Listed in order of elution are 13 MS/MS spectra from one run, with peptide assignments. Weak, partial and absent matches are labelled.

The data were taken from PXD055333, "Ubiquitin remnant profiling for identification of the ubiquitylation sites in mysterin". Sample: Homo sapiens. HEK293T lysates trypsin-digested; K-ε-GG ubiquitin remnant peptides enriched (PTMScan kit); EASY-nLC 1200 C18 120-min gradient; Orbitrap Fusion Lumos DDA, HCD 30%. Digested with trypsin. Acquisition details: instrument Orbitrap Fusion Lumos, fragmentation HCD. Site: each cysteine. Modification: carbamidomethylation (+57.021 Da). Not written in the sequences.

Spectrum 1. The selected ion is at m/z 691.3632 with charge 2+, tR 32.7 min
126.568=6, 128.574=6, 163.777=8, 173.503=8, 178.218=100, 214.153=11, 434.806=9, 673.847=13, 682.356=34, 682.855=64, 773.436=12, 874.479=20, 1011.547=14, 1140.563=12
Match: QIEHTLNEK[+114.0429]R (90%)
Intensity explained: 52%
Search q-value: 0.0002
Order not shown by the fragments: Q1-I2, L6-R10
Ions assigned: 214.153 is a2 | 682.356 is precursor-H2O^2 | 682.855 is precursor-NH3^2 | 773.436 is y5 | 874.479 is y6 | 1011.547 is y7 | 1140.563 is y8

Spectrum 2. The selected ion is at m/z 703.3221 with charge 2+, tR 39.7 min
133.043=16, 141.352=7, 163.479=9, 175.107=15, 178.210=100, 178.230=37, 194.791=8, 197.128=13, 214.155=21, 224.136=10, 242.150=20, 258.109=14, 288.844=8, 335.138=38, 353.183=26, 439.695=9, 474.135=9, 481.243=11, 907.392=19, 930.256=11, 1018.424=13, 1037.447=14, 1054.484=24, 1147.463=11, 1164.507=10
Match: QLQEK[+114.0429]QSDCGV (90%)
Intensity explained: 50%
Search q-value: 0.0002
Order not shown by the fragments: Q1-L2, Q3-E4, K5-D8, G10-V11
Ions assigned: 133.043 is Imm-C(cam) | 175.107 is y2 | 214.155 is a2 | 224.136 is b2-H2O | 242.150 is b2 | 258.109 is internal QE | 335.138 is y3 | 353.183 is b3-NH3 | 481.243 is b4-H2O | 907.392 is y7 | 1018.424 is y8-H2O | 1054.484 is b8-NH3 | 1147.463 is y9-NH3

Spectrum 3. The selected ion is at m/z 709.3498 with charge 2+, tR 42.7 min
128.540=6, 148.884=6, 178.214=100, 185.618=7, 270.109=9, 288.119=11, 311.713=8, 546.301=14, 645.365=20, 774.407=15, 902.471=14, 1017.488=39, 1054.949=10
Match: ATDLDQEVK[+114.0429]ER (99%)
Intensity explained: 47%
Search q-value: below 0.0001
Order not shown by the fragments: A1-D3, K9-R11
Ions assigned: 270.109 is b3-H2O | 288.119 is b3 | 546.301 is y3 | 645.365 is y4 | 774.407 is y5 | 902.471 is y6 | 1017.488 is y7

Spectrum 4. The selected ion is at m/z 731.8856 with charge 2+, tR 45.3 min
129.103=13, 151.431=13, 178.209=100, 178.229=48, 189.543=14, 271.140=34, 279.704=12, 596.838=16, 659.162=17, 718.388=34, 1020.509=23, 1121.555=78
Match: VK[+114.0429]TSSQPGFLER (90%)
Intensity explained: 34%
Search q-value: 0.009
Order not shown by the fragments: V1-K2, S4-Q6, P7-R12
Ions assigned: 718.388 is y6 | 1020.509 is y9 | 1121.555 is y10

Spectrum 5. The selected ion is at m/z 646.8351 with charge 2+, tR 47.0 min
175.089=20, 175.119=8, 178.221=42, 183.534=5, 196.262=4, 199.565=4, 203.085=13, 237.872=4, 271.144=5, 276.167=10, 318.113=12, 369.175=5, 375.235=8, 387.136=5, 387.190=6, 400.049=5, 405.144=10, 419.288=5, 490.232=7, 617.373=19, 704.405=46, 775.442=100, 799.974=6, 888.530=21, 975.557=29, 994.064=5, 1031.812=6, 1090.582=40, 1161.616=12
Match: MADSLASK[+114.0429]VTR (99%)
Intensity explained: 78%
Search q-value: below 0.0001
Order not shown by the fragments: none
Ions assigned: 175.089 is a2 | 175.119 is y1 | 203.085 is b2 | 276.167 is y2 | 318.113 is b3 | 375.235 is y3 | 387.136 is b4-H2O | 387.190 is internal ADSL | 405.144 is b4 | 617.373 is y4 | 704.405 is y5 | 775.442 is y6 | 888.530 is y7 | 975.557 is y8 | 1090.582 is y9 | 1161.616 is y10

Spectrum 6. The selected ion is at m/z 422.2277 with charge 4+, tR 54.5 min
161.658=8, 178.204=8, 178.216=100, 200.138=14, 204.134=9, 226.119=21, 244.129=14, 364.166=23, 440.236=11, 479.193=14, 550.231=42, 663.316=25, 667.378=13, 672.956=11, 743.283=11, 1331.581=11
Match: DKPLK[+114.0429]DVIIADCGK (85%)
Intensity explained: 48%
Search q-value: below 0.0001
Order not shown by the fragments: D1-K2, P3-I8, G13-K14
Ions assigned: 204.134 is y2 | 226.119 is b2-H2O | 244.129 is b2 | 364.166 is y3 | 479.193 is y4 | 550.231 is y5 | 663.316 is y6 | 667.378 is internal PLK[+114.0429]DV

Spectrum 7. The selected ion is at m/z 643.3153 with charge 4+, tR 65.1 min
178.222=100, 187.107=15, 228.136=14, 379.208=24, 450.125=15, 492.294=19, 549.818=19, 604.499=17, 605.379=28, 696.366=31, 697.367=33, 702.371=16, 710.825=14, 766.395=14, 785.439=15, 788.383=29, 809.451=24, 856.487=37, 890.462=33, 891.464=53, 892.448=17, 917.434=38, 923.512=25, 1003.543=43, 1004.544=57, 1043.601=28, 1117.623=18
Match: IQHILCTGNLCTK[+114.0429]ESYDYLK (90%)
Intensity explained: 20%
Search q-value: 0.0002
Order not shown by the fragments: I1-H3, C6-L10, C11-K13, S15-K20
Ions assigned: 379.208 is b3 | 492.294 is b4 | 605.379 is b5 | 710.825 is y10^2 | 788.383 is y6 | 917.434 is y7

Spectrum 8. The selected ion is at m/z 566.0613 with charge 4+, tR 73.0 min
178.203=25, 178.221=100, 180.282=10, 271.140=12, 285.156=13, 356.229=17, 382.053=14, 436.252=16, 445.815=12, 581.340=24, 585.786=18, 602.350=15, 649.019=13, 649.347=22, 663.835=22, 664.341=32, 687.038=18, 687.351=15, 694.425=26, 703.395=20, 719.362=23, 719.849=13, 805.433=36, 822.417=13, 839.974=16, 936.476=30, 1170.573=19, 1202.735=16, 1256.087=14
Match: LK[+114.0429]PQLLQGVYAMGFNRPSK (90%)
Intensity explained: 40%
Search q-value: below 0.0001
Order not shown by the fragments: L1-K2, P3-Q4, L6-Q7, G8-V9, Y10-A11, G13-K19
Ions assigned: 285.156 is internal QGV | 356.229 is b2 | 436.252 is b3-NH3 | 581.340 is b4 | 585.786 is y10^2 | 663.835 is y12^2 | 664.341 is y12^2 isotope | 694.425 is b5 | 805.433 is y7 | 936.476 is y8 | 1170.573 is y10

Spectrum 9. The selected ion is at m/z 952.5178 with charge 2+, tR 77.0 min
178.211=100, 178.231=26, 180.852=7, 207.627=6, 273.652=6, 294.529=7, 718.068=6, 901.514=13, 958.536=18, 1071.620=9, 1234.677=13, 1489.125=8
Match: ADIK[+114.0429]QYIGPPSAAAIFK (90%)
Intensity explained: 24%
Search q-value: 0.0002
Order not shown by the fragments: A1-Q5, P9-K17
Ions assigned: 901.514 is y9 | 958.536 is y10 | 1071.620 is y11 | 1234.677 is y12

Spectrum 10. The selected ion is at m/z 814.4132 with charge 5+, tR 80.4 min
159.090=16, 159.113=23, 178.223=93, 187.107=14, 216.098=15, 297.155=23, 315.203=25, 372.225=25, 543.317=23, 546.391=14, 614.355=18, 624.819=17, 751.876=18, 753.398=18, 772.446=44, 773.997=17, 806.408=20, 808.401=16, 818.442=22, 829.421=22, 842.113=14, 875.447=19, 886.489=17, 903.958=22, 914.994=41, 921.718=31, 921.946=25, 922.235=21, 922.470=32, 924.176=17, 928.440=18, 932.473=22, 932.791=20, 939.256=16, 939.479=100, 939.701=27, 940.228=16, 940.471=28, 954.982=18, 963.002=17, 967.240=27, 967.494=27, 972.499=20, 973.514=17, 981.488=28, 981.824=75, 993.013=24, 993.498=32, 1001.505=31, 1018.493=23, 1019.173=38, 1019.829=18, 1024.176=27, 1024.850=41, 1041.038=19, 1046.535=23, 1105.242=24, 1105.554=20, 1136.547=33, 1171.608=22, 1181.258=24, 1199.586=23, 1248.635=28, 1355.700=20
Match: VSQAAADLK[+114.0429]QFCLQNAQHDPLLTGVSSSTNPFRPQK (90%)
Intensity explained: 28%
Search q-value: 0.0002
Order not shown by the fragments: V1-S2, Q3-K9, C12-Q17, P20-L22, T23-V25, S26-T29, P31-R33, P34-K36
Ions assigned: 159.113 is a2 | 187.107 is b2 | 297.155 is b3-H2O | 372.225 is y3 | 624.819 is y11^2 | 753.398 is y14^2 | 772.446 is y6 | 886.489 is y7 | 914.994 is y17^2 | 921.946 is b16-NH3^2 | 932.473 is y25^3 | 972.499 is y18^2 | 981.488 is y26^3 | 981.824 is y26^3 isotope | 1024.176 is y27^3 | 1041.038 is y19^2 | 1248.635 is y11

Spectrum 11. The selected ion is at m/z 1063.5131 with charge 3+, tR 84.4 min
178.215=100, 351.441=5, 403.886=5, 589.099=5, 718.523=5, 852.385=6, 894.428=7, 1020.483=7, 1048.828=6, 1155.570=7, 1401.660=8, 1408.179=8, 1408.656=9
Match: K[+114.0429]MDEYVASLHLPSFDAHLTELTDDQAK (60%)
Ions assigned: 894.428 is y16^2 | 1020.483 is y9 | 1401.660 is b11 | 1408.179 is y25^2

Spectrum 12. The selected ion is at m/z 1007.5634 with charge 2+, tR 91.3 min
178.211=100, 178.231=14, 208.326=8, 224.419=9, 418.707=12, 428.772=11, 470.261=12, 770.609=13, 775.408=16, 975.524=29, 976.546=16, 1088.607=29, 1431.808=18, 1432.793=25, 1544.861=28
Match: LQEVIETLLSLEK[+114.0429]QTR (90%)
Intensity explained: 34%
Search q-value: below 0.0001
Order not shown by the fragments: L1-V4, I5-L8, S10-L11, E12-R16
Ions assigned: 470.261 is b4 | 775.408 is y5 | 975.524 is y7 | 1088.607 is y8 | 1544.861 is y12

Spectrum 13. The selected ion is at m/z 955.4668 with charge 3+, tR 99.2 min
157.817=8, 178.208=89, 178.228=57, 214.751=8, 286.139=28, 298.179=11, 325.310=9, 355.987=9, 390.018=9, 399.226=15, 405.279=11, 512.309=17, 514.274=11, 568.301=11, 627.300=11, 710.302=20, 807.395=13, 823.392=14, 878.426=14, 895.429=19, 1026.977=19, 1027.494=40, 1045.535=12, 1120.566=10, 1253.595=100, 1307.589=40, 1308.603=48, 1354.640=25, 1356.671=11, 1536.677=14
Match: ITTYVSFPLELDMTPFMASSK[+114.0429]ESR (60%)
Ions assigned: 298.179 is b3-H2O | 627.300 is y10^2 | 807.395 is y6 | 878.426 is y7 | 1253.595 is y10 | 1354.640 is y11